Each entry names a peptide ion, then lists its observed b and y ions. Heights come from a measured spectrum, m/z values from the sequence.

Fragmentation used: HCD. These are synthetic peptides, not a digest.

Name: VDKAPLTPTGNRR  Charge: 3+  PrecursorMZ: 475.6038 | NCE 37
506.29:999 [y9(2+)]
541.81:410 [y10(2+)]
350.70:140 [y6(2+)]
605.85:140 [y11(2+)]
700.38:140 [y6]
175.12:130 [y1]
401.22:130 [y7(2+)]
414.23:110 [b4]
457.76:80 [y8(2+)]
663.37:80 [y12(2+)]
215.10:40 [b2]
801.43:40 [y7]
914.52:20 [y8]
343.20:10 [b3]
502.28:10 [y4]
603.33:10 [y5]
1011.57:10 [y9]

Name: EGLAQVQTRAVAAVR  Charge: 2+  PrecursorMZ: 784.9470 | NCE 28
720.43:999 [y14(2+)]
175.12:569 [y1]
1394.78:290 [b14]
300.16:110 [b3]
586.37:80 [y6]
612.84:80 [b12(2+)]
598.32:70 [b6]
635.37:70 [y12(2+)]
187.07:60 [b2]
416.26:60 [y4]
499.25:60 [b5]
1153.63:60 [b11]
345.22:50 [y3]
371.19:50 [b4]
527.79:50 [b10(2+)]
599.85:50 [y11(2+)]
648.36:50 [b13(2+)]
1224.67:50 [b12]
535.83:40 [y10(2+)]
577.32:40 [b11(2+)]
983.53:40 [b9]
1295.71:40 [b13]
515.33:30 [y5]
691.91:30 [y13(2+)]

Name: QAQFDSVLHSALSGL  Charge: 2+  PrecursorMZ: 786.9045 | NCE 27
1245.65:999 [y12]
276.16:974 [y3]
1098.58:839 [y11]
200.10:777 [b2]
684.37:777 [y7]
328.16:765 [b3]
189.12:679 [y2]
983.55:617 [y10]
132.10:481 [y1]
1373.71:469 [y13]
649.33:419 [b12(2+)]
797.45:419 [y8]
592.79:345 [b11(2+)]
389.24:321 [y4]
721.36:296 [b14(2+)]
1297.65:247 [b12]
896.52:222 [y9]
692.85:210 [b13(2+)]
1184.57:210 [b11]
687.36:197 [y13(2+)]
547.31:160 [y6]
1444.74:148 [y14]
590.26:136 [b5]
1026.50:123 [b9]
475.23:111 [b4]
557.27:99 [b10(2+)]
889.44:86 [b8]
460.28:62 [y5]
513.75:62 [b9(2+)]

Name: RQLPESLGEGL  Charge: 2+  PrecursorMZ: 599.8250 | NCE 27
1010.53:999 [b9]
189.12:969 [y2]
824.46:949 [b7]
398.25:799 [b3]
881.48:589 [b8]
711.38:400 [b6]
1067.55:350 [b10]
801.40:340 [y8]
624.35:300 [b5]
132.10:270 [y1]
375.19:210 [y4]
441.25:210 [b8(2+)]
505.77:130 [b9(2+)]
534.28:120 [b10(2+)]
488.27:90 [y5]
318.17:80 [y3]
575.30:80 [y6]
285.17:70 [b2]
356.19:40 [b6(2+)]
412.73:40 [b7(2+)]
914.48:40 [y9]
495.30:30 [b4]

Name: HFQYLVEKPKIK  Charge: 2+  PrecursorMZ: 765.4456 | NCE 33
285.13:999 [b2]
485.34:509 [y4]
1245.76:300 [y10]
1117.70:290 [y9]
692.39:200 [b11(2+)]
576.26:190 [b4]
613.44:190 [y5]
689.34:190 [b5]
1392.82:180 [y11]
954.63:160 [y8]
260.20:150 [y2]
788.41:150 [b6]
841.55:140 [y7]
413.19:130 [b3]
696.92:130 [y11(2+)]
917.45:120 [b7]
742.48:110 [y6]
635.85:90 [b10(2+)]
1045.55:90 [b8]
147.11:80 [y1]
388.29:50 [y3]

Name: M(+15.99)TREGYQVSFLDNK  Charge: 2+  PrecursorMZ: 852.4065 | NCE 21
261.16:999 [y2]
1443.66:488 [b12]
981.45:244 [b8]
376.18:222 [y3]
723.37:200 [y6]
1328.63:200 [b11]
489.27:155 [y4]
882.38:111 [b7]
1068.48:111 [b9]
1215.55:111 [b10]
147.11:89 [y1]
636.34:89 [y5]
754.32:89 [b6]
822.44:89 [y7]
1557.70:67 [b13]
534.23:44 [b4]
950.49:44 [y8]
1170.58:44 [y10]

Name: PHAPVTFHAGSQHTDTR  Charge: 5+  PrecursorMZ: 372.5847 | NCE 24
453.21:999 [y12(3+)]
235.12:709 [b2]
276.17:629 [y2]
370.51:619 [y10(3+)]
306.16:490 [b3]
555.26:360 [y10(2+)]
486.73:350 [y9(2+)]
419.53:210 [y11(3+)]
492.24:210 [y4]
451.21:190 [y8(2+)]
403.21:130 [b4]
486.24:110 [y13(3+)]
629.30:100 [y5]
315.15:70 [y5(2+)]
391.19:70 [y3]
202.11:60 [b4(2+)]
502.28:60 [b5]
628.79:40 [y11(2+)]
679.32:40 [y12(2+)]
901.41:40 [y8]
972.45:40 [y9]
175.12:20 [y1]
422.70:20 [y7(2+)]
518.59:20 [y14(3+)]

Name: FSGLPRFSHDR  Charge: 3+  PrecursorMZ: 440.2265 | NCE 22
586.30:999 [y10(2+)]
542.79:909 [y9(2+)]
457.73:210 [y7(2+)]
235.11:120 [b2]
175.12:30 [y1]
514.28:30 [y8(2+)]
292.13:20 [b3]
572.78:10 [b10(2+)]

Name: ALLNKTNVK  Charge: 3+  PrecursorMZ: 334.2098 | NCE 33
147.11:999 [y1]
461.27:909 [y4]
589.37:679 [y5]
703.41:619 [y6]
360.22:380 [y3]
352.21:280 [y6(2+)]
185.13:240 [b2]
246.18:220 [y2]
816.49:70 [y7]
408.75:50 [y7(2+)]

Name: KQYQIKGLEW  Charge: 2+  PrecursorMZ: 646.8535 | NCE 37
205.10:999 [y1]
632.34:860 [y5]
661.37:444 [b5]
257.16:305 [b2]
745.42:277 [y6]
548.28:194 [b4]
1036.55:194 [y8]
846.48:166 [b7]
437.25:139 [y7(2+)]
789.46:139 [b6]
334.14:111 [y2]
423.75:111 [b7(2+)]
959.57:111 [b8]
1088.61:111 [b9]
873.48:83 [y7]
480.29:55 [b8(2+)]
544.81:55 [b9(2+)]
1164.60:28 [y9]

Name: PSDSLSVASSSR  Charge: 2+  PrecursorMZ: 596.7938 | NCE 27
693.35:999 [y7]
1095.53:539 [y11]
507.25:440 [y5]
1008.50:430 [y10]
300.12:320 [b3]
606.32:300 [y6]
893.47:270 [y9]
185.09:240 [b2]
387.15:210 [b4]
436.22:200 [y4]
806.44:200 [y8]
500.24:190 [b5]
587.27:120 [b6]
349.18:90 [y3]
175.12:50 [y1]
686.34:50 [b7]
262.15:40 [y2]
757.37:40 [b8]

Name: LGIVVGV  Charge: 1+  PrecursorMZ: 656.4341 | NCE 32
284.20:999 [b3]
383.27:679 [b4]
274.18:110 [y3]
482.33:100 [b5]
175.11:60 [y2]
373.24:60 [y4]
171.11:50 [b2]
539.36:40 [b6]

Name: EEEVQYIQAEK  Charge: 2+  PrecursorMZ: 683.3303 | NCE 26
751.40:999 [y6]
879.46:949 [y7]
475.25:549 [y4]
588.34:519 [y5]
978.53:400 [y8]
347.19:390 [y3]
388.14:390 [b3]
259.09:300 [b2]
1107.57:290 [y9]
147.11:150 [y1]
276.16:130 [y2]
487.20:110 [b4]
778.33:80 [b6]
615.26:60 [b5]
440.23:50 [y7(2+)]
891.41:50 [b7]
489.77:40 [y8(2+)]
554.29:10 [y9(2+)]
1019.47:10 [b8]